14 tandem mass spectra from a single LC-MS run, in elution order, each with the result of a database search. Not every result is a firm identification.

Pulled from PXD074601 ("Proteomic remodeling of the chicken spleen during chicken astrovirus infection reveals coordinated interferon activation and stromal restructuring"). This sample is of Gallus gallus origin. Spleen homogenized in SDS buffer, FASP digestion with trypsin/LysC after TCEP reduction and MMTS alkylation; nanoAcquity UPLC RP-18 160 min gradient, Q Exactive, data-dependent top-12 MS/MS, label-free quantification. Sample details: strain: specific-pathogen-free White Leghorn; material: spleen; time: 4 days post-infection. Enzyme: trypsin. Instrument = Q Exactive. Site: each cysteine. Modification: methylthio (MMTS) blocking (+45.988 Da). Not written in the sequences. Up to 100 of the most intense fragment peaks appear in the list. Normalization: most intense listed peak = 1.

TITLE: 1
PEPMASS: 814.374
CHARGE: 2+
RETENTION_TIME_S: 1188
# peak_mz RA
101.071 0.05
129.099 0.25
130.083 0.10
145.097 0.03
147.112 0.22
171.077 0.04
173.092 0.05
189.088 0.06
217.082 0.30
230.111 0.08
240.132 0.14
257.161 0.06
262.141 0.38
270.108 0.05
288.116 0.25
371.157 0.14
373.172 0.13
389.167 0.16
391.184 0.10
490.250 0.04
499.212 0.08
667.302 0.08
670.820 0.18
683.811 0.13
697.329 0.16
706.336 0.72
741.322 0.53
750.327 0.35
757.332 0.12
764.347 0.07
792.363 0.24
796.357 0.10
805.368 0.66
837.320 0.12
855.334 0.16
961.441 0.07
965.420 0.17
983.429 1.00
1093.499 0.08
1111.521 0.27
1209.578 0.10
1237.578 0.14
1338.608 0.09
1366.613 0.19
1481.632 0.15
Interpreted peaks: nothing assigned
Peptide: unknown

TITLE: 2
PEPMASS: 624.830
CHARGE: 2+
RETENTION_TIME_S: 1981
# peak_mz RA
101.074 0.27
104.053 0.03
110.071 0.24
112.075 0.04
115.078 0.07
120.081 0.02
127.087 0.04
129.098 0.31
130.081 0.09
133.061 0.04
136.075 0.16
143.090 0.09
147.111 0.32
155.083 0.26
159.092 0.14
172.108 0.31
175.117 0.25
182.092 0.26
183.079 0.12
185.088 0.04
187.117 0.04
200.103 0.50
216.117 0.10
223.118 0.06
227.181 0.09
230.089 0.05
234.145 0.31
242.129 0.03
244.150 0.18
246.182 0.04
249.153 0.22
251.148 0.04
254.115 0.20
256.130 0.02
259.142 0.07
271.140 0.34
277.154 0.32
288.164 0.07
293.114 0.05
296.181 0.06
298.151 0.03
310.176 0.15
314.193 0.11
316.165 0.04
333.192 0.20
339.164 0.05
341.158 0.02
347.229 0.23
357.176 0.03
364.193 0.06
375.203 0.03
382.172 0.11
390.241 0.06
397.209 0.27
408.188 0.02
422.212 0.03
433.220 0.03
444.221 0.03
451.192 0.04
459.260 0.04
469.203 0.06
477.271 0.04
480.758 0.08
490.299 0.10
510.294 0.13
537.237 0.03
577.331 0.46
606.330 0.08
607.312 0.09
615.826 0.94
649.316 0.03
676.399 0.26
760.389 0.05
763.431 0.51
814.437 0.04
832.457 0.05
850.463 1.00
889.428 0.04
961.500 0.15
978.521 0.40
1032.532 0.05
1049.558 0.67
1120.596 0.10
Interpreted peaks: {"850.463": "y8", "615.826": "parent-H2O++", "1049.558": "y10", "763.431": "y7", "200.103": "b2", "577.331": "y5", "978.521": "y9", "271.140": "b3", "172.108": "a2", "676.399": "y6", "182.092": "b2-H2O", "175.117": "y1", "254.115": "b3-NH3", "961.500": "y9-NH3", "183.079": "b2-NH3", "382.172": "b4-NH3", "490.299": "y4", "1120.596": "y11", "480.758": "y9-H2O++", "259.142": "y2-NH3", "469.203": "b5-NH3", "832.457": "y8-H2O", "1032.532": "y10-NH3"}
Peptide: QAAQSSVSTITR 0.99
Chemical formula: C50H89N17O20 | Matched intensity: 54% | Bond coverage: 9 of 11

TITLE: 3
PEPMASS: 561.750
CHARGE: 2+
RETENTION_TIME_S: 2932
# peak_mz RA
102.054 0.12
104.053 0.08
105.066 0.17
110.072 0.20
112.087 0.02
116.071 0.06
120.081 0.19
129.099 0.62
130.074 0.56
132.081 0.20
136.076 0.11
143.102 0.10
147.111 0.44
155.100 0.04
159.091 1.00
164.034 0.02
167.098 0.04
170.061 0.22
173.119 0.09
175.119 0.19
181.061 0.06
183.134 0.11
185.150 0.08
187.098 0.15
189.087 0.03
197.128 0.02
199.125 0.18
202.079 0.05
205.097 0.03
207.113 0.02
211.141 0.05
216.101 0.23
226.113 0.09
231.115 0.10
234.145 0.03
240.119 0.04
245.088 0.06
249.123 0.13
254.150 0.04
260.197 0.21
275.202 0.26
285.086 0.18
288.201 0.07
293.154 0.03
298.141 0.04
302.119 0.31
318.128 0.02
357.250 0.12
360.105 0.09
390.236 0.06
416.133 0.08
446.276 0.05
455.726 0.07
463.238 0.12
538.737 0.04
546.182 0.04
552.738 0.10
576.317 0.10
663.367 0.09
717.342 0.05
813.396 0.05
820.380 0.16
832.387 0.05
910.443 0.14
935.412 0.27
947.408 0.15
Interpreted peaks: {"159.091": "imm(W)", "147.111": "y1", "302.119": "b2", "935.412": "y7", "820.380": "y6", "102.054": "imm(E)", "576.317": "y4", "552.738": "parent-NH3++", "360.105": "DED internal", "390.236": "y3", "546.182": "b4"}
Peptide: WDEDWDKK via the M+1 peak 0.95
Chemical formula: C51H68N12O17 | Matched intensity: 30% | Bond coverage: 5 of 7

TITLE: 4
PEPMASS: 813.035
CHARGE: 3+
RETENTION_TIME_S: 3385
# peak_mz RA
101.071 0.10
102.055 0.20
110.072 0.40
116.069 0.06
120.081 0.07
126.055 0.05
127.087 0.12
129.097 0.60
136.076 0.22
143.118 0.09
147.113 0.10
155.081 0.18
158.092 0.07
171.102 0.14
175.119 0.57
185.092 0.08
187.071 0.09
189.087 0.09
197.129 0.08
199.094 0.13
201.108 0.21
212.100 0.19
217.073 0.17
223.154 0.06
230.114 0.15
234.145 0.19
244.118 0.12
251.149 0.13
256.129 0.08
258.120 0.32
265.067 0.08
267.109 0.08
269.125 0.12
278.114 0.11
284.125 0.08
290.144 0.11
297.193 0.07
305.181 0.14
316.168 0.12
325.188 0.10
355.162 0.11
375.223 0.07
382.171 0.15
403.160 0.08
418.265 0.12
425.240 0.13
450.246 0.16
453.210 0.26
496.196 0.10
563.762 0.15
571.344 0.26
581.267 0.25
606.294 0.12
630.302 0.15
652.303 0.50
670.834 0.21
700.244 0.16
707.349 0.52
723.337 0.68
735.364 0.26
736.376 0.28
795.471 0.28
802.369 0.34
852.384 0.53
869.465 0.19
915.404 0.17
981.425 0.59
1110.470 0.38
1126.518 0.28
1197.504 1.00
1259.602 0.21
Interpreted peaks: {"1197.504": "y10", "723.337": "y6", "981.425": "y8", "175.119": "y1", "852.384": "y7", "652.303": "y5", "1110.470": "y9", "453.210": "y3", "581.267": "y4", "136.076": "imm(Y)", "102.055": "imm(E)", "915.404": "b9", "563.762": "b12++", "269.125": "GGPG internal", "290.144": "y2", "325.188": "PGGI internal", "101.071": "imm(Q)", "158.092": "y1-NH3"}
Peptide: VEKEEGEGGPGGISEEEAAQYDR via the M+1 peak 0.99
Chemical formula: C100H154N28O43 | Matched intensity: 41% | Bond coverage: 12 of 22

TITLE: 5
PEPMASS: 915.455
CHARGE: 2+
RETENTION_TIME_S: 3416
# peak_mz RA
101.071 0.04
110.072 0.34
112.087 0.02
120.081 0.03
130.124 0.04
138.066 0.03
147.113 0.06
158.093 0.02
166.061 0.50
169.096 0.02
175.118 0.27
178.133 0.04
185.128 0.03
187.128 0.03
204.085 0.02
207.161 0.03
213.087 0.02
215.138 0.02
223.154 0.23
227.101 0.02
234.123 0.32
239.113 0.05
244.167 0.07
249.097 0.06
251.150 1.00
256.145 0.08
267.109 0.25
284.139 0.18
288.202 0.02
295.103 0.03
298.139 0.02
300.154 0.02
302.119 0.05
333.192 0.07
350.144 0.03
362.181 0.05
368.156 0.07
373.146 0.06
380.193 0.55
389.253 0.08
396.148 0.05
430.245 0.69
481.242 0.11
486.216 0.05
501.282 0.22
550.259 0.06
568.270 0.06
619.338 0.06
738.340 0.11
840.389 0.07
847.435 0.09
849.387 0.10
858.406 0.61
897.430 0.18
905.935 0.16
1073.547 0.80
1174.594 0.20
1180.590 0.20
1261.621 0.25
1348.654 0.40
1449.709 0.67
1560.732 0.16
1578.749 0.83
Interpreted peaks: {"251.150": "b2", "1578.749": "y14", "1073.547": "y9", "1449.709": "y13", "858.406": "y15++", "380.193": "b3", "1348.654": "y12", "110.072": "imm(H)", "175.118": "y1", "1261.621": "y11", "267.109": "HE internal", "223.154": "a2", "1174.594": "y10", "1560.732": "y14-H2O", "905.935": "parent-H2O++", "481.242": "b4", "738.340": "b7-H2O", "389.253": "y3", "368.156": "HET internal", "550.259": "b5-H2O", "249.097": "HE-H2O internal", "568.270": "b5", "619.338": "y5", "239.113": "HE-CO internal", "362.181": "b3-H2O", "350.144": "HET-H2O internal", "112.087": "imm(R-NH3)", "215.138": "TI internal", "227.101": "PE internal", "288.202": "y2", "158.093": "y1-NH3"}
Peptide: IHETSSTPEEVTETIR via the M+1 peak 0.99
Chemical formula: C76H125N21O31 | Matched intensity: 69% | Bond coverage: 11 of 15

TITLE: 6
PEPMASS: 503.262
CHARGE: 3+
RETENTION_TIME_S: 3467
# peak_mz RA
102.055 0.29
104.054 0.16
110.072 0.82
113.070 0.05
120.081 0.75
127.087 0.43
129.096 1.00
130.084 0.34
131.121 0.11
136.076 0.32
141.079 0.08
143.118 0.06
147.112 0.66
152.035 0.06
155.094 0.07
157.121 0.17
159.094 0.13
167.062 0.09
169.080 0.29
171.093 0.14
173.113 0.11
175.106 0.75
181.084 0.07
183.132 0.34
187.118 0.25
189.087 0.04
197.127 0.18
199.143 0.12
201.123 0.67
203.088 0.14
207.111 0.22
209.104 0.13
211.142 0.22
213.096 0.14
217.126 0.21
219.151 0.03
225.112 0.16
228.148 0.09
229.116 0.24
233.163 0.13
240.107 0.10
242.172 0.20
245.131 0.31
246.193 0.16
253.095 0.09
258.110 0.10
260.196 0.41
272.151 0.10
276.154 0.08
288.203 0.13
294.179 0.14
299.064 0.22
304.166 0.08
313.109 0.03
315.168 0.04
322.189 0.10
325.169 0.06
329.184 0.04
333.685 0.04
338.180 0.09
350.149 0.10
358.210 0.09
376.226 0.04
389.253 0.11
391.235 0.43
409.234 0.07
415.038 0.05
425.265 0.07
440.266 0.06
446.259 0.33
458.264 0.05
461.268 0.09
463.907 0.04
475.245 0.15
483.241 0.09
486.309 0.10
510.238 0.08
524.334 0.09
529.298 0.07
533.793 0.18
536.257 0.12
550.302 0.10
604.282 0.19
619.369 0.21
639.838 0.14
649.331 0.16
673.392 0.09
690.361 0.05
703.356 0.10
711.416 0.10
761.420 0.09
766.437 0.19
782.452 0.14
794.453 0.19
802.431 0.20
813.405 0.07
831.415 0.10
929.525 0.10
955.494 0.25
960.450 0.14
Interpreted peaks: {"110.072": "imm(H)", "120.081": "imm(F)", "201.123": "a2", "147.112": "y1", "260.196": "y2", "130.084": "y1-NH3", "102.055": "imm(E)", "229.116": "b2", "533.793": "y9++", "639.838": "y11++", "782.452": "y7", "322.189": "AHL internal", "711.416": "y6", "929.525": "y8", "350.149": "PDH internal", "338.180": "HLS internal", "461.268": "y4", "315.168": "LSN internal"}
Peptide: VEPDHFAHLSNLK via the M+1 peak 0.99
Chemical formula: C68H103N19O20 | Matched intensity: 29% | Bond coverage: 8 of 12

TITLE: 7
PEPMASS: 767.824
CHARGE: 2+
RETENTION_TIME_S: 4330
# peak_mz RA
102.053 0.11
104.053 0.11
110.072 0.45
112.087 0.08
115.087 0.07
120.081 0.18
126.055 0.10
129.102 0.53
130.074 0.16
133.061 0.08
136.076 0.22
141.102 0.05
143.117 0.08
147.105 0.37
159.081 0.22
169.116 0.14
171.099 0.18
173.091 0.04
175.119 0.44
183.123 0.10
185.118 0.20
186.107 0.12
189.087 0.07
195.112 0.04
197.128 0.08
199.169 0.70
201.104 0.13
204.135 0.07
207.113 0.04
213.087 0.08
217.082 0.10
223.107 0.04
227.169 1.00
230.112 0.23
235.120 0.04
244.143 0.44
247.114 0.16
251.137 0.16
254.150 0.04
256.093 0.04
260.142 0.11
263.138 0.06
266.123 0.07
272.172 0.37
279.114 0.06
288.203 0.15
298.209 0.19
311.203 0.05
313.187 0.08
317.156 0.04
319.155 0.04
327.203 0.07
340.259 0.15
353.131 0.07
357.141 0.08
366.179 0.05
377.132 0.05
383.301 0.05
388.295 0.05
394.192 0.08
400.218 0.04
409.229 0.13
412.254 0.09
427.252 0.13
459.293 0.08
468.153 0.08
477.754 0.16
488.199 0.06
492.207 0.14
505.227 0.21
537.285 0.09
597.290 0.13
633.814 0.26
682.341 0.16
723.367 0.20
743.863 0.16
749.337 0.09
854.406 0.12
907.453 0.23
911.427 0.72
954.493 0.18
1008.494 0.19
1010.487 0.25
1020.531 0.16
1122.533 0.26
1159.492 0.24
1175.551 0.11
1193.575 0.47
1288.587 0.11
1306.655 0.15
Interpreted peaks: {"911.427": "y7", "110.072": "imm(H)", "175.119": "y1", "272.172": "y2", "1010.487": "y8", "1159.492": "y9", "723.367": "y5", "409.229": "y3", "854.406": "y6", "104.053": "imm(M)", "102.053": "imm(E)", "537.285": "y4", "357.141": "b4-H2O", "112.087": "imm(R-NH3)"}
Peptide: TGSECVGMWQHPR via the M+1 peak 0.99
Chemical formula: C63H96N20O19S3 | Matched intensity: 23% | Bond coverage: 9 of 12

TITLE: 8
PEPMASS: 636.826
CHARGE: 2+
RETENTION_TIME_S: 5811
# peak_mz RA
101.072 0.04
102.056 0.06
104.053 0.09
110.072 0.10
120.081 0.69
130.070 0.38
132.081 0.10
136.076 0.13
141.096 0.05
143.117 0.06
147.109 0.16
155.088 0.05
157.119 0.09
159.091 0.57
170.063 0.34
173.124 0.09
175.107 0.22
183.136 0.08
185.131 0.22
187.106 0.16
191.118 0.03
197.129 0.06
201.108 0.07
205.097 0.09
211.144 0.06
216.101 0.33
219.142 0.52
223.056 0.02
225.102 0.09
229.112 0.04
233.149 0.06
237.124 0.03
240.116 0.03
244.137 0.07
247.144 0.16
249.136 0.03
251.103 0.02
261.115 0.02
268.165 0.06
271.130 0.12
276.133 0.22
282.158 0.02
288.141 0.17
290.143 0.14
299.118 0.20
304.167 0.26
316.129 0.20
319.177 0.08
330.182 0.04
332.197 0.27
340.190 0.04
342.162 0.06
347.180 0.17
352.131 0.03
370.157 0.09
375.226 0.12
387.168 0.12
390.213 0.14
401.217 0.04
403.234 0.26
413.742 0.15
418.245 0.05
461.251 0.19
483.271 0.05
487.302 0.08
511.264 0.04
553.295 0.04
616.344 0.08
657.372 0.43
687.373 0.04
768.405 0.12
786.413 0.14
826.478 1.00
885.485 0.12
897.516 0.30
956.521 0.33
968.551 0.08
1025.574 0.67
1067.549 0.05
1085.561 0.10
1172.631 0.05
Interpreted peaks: {"159.091": "imm(W)", "657.372": "y6", "956.521": "y9", "316.129": "b2", "461.251": "y4", "786.413": "y7", "390.213": "y3", "387.168": "b3", "885.485": "y8", "768.405": "y7-H2O", "1085.561": "y10", "102.056": "imm(E)", "268.165": "PVA internal", "1067.549": "y10-H2O", "511.264": "PVAGW internal"}
Peptide: WEAVEPVAGWK via the M+1 peak 0.99
Chemical formula: C61H86N14O16 | Matched intensity: 22% | Bond coverage: 7 of 10

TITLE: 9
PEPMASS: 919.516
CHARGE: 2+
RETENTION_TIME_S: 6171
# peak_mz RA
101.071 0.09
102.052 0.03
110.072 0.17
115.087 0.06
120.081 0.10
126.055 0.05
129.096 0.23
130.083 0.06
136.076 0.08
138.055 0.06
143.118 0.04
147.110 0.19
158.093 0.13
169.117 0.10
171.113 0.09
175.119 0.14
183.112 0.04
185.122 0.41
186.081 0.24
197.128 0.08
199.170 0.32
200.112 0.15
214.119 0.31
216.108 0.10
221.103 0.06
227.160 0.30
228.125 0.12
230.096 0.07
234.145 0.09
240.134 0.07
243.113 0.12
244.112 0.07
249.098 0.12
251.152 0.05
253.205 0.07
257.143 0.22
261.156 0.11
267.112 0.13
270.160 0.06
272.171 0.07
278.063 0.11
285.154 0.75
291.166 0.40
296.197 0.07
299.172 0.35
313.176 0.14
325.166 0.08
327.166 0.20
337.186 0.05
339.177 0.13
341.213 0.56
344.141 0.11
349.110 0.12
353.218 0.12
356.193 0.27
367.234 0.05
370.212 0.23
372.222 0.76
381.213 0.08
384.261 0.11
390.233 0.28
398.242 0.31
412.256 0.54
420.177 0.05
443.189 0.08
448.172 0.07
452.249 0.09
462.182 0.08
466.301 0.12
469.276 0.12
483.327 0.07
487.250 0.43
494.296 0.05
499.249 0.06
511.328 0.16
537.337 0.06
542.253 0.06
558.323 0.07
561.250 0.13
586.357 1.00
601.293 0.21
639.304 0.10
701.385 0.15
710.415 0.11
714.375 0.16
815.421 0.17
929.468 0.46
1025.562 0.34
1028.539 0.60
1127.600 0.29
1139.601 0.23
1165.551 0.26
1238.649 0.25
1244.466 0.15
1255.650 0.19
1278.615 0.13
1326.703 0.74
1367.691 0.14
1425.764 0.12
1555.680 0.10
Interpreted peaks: {"586.357": "y6", "372.222": "y4-H2O", "285.154": "NAV internal", "1326.703": "y13", "1028.539": "y10", "341.213": "b3", "412.256": "b4", "929.468": "y9", "291.166": "y3", "299.172": "INA internal", "398.242": "INAV internal", "1127.600": "y11", "390.233": "y4", "356.193": "NAVA internal", "1238.649": "y12-NH3", "1255.650": "y12", "147.110": "y1", "815.421": "y8", "511.328": "b5", "701.385": "y7", "1425.764": "y14", "353.218": "PVVG internal", "384.261": "a4", "710.415": "b7", "101.071": "imm(Q)", "234.145": "y2", "443.189": "VNND internal", "296.197": "PVV internal", "483.327": "a5", "494.296": "b5-NH3"}
Peptide: LINAVAQVVNNDPVVGSK via the M+1 peak 0.99
Chemical formula: C80H137N23O26 | Matched intensity: 51% | Bond coverage: 14 of 17

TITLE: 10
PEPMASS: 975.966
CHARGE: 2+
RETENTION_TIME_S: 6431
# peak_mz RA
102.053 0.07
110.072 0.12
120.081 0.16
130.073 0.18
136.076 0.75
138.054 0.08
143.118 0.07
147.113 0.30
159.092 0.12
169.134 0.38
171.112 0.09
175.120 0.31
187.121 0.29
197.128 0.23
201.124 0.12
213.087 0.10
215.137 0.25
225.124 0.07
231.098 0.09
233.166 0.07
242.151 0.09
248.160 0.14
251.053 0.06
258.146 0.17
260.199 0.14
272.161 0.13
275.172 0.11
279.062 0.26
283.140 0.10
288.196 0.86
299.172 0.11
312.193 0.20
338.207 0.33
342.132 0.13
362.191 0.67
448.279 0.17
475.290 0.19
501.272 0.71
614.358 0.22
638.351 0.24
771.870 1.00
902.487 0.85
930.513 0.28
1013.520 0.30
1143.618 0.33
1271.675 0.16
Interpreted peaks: {"902.487": "y8", "1143.618": "y10", "1013.520": "y9-NH3", "147.113": "y1", "448.279": "y4", "1271.675": "y11", "248.160": "y2", "251.053": "a2"}
Peptide: CETEGLQLQPEDLTVTK via the M+1 peak 0.85; none of these 0.15
Chemical formula: C81H136N20O31S2 | Matched intensity: 20% | Bond coverage: 6 of 16

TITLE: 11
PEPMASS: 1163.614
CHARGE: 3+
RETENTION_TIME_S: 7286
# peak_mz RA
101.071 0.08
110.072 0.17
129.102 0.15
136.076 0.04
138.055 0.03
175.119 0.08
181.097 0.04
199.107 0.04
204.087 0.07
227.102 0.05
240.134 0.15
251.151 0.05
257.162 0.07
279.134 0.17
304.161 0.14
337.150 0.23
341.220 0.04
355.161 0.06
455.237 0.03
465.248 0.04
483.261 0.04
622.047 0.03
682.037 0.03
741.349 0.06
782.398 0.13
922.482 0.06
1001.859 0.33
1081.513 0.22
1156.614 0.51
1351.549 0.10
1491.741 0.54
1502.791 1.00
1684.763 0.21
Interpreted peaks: {"1502.791": "y29++", "1491.741": "y14", "337.150": "b3-H2O", "110.072": "imm(H)", "240.134": "AAP internal", "304.161": "y2", "101.071": "imm(Q)", "175.119": "y1", "257.162": "QK internal", "741.349": "y6", "355.161": "b3", "251.151": "LH internal", "227.102": "b2", "199.107": "a2", "483.261": "b4", "465.248": "b4-H2O"}
Peptide: EPQKPPAQASGTLVLLDLHPALEPTAAPQPDER via the M+2 peak 0.90
Chemical formula: C154H248N42O50 | Matched intensity: 56% | Bond coverage: 7 of 32

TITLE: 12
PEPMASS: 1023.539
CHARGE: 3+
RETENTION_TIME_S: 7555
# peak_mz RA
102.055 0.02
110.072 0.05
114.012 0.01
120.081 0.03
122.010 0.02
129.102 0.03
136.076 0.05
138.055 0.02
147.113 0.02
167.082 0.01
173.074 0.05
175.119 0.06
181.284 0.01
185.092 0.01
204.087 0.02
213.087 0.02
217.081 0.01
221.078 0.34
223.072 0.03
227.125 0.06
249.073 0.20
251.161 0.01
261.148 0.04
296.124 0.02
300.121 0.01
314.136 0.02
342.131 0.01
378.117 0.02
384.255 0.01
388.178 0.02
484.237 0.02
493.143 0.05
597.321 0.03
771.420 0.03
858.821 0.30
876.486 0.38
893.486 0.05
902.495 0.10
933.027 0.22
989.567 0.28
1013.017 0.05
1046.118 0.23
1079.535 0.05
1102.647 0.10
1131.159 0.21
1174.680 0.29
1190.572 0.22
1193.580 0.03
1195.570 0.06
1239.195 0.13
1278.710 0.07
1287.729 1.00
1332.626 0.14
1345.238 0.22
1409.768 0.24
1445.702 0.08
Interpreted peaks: {"1287.729": "y23++", "876.486": "y15++", "221.078": "a2", "1174.680": "y21++", "989.567": "y17++", "1409.768": "y25++", "1046.118": "y18++", "1345.238": "y24++", "933.027": "y16++", "1131.159": "y20++", "249.073": "b2", "1239.195": "y22++", "902.495": "y8", "1102.647": "y19++", "1278.710": "y23-H2O++", "175.119": "y1", "493.143": "b4", "771.420": "y13++", "597.321": "PESGLL internal", "378.117": "b3", "102.055": "imm(E)", "484.237": "EPEK internal", "122.010": "a1", "314.136": "PES internal", "296.124": "PES-H2O internal", "213.087": "DP internal", "217.081": "ES internal", "342.131": "EDP internal", "185.092": "DP-CO internal"}
Peptide: CVEDPESGLLLLPLREPEKPTVVETTR via the M+2 peak 0.99
Chemical formula: C133H224N34O44S2 | Matched intensity: 75% | Bond coverage: 14 of 26

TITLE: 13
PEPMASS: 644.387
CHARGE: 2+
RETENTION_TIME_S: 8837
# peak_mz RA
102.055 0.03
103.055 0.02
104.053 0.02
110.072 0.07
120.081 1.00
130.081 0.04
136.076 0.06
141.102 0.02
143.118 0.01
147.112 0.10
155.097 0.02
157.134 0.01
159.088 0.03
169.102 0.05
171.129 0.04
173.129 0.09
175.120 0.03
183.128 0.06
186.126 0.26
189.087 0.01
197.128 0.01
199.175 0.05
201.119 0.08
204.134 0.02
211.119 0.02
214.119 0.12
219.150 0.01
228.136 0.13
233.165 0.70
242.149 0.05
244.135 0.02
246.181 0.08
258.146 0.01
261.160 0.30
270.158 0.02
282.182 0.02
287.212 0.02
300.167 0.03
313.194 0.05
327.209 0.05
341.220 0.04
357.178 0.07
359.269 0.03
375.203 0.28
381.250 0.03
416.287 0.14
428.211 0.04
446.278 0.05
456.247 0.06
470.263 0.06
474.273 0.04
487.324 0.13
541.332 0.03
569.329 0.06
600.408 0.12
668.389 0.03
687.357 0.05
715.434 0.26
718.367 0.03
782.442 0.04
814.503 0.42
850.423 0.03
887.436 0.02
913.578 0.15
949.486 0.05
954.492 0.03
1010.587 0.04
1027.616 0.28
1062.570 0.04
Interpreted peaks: {"120.081": "imm(F)", "233.165": "a2", "814.503": "y8", "261.160": "b2", "375.203": "b3", "1027.616": "y10", "715.434": "y7", "913.578": "y9", "416.287": "y4", "487.324": "y5", "228.136": "LN internal", "600.408": "y6", "214.119": "NV internal", "147.112": "y1", "246.181": "y2", "357.178": "DIAG internal", "446.278": "a4", "242.149": "IAG internal", "474.273": "b4", "428.211": "NVVD internal", "1010.587": "y10-NH3", "341.220": "AGLV internal", "359.269": "y3"}
Peptide: FLNVVDIAGLVK 0.99
Chemical formula: C61H102N14O16 | Matched intensity: 71% | Bond coverage: 10 of 11

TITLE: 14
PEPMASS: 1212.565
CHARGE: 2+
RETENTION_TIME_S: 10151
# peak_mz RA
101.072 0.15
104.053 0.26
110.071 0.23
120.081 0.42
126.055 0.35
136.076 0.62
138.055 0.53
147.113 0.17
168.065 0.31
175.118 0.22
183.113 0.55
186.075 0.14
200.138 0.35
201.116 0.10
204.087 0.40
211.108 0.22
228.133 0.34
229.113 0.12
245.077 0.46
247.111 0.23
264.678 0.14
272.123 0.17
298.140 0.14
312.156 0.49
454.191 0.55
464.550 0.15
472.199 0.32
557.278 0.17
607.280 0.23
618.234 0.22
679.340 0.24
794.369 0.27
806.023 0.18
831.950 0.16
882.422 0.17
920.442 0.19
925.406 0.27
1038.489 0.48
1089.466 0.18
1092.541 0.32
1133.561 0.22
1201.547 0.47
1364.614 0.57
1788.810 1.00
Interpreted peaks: {"136.076": "imm(Y)", "1364.614": "y11", "454.191": "b4-H2O", "312.156": "PVD internal", "1038.489": "y9", "1201.547": "y10", "245.077": "ED internal", "200.138": "a2", "228.133": "b2", "472.199": "b4", "925.406": "y8", "794.369": "y7", "104.053": "imm(M)", "679.340": "y6", "211.108": "b2-NH3", "618.234": "b5-NH3", "147.113": "y1", "101.072": "a1"}
Peptide: QVEDYPVDIYYLMDLSNSMK via the M+1 peak 0.90
Chemical formula: C108H163N23O36S2 | Matched intensity: 48% | Bond coverage: 9 of 19